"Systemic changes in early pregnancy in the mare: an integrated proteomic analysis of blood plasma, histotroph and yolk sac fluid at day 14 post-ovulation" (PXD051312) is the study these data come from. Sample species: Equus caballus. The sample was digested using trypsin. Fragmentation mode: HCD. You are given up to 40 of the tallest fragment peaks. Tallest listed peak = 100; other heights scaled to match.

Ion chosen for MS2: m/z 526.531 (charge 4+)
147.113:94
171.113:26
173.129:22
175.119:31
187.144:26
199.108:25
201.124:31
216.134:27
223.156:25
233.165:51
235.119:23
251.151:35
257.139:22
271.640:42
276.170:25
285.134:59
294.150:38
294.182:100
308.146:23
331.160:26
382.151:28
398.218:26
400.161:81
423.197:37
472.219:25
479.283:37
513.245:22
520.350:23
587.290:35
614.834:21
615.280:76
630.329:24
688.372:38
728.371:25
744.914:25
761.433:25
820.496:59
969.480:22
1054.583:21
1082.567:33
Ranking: {"SKDFHLFSSPHGKDLLFK": 0.99}
PTMs: none
Theoretical neutral mass: 2102.0949 Da
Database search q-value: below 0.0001
Measured neutral mass: 2102.095 Da
Order taken from the database: S1-K2, F4-H5, S8-P10, G12-D14
Assigned peaks: 294.182 = y2 | 147.113 = y1 | 400.161 = DFH internal | 615.280 = b5 | 285.134 = FH internal | 820.496 = y7 | 688.372 = y12 2+ | 479.283 = y8 2+ | 587.290 = a5 | 251.151 = HL internal | 216.134 = b2 | 331.160 = b3 | 398.218 = FHL internal | 223.156 = HL-CO internal | 728.371 = b6 | 199.108 = b2-NH3 | 276.170 = y2-H2O | 744.914 = y13 2+ | 520.350 = y4 | 235.119 = PH internal | 308.146 = b5 2+ | 513.245 = DFHL internal | 257.139 = FH-CO internal | 614.834 = y11 2+